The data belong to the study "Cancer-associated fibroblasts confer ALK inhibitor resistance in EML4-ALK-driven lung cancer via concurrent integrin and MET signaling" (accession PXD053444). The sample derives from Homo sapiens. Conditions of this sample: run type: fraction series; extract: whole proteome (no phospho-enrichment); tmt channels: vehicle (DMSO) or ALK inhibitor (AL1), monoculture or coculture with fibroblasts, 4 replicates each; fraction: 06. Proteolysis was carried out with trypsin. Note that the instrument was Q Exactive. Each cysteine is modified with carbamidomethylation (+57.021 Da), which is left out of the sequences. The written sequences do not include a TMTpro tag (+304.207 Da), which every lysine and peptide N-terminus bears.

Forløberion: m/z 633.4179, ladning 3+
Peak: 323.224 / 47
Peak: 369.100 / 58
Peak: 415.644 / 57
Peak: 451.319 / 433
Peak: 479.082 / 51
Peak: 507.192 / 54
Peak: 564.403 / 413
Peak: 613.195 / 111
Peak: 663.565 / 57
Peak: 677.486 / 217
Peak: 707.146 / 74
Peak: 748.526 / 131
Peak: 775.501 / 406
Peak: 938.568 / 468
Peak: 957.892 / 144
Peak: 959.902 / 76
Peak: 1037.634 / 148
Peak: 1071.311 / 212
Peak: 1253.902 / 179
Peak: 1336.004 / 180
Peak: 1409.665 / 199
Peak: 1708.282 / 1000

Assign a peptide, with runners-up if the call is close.
LFPLYVLALLK, probability 0.99

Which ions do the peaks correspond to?
451.32: y1, 564.40: y2, 677.49: y3, 748.53: y4, 775.50: b4, 938.57: b5, 1037.63: b6

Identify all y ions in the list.
y1, y2, y3 and y4.

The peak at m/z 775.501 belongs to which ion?
The signal at m/z 775.501 is annotated b4: the first 4 residues (LFPL), charge 1+.

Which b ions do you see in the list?
b4, b5 and b6.

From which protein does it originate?
Protein transport protein Sec24B (SEC24B, O95487), residues 1073 to 1083.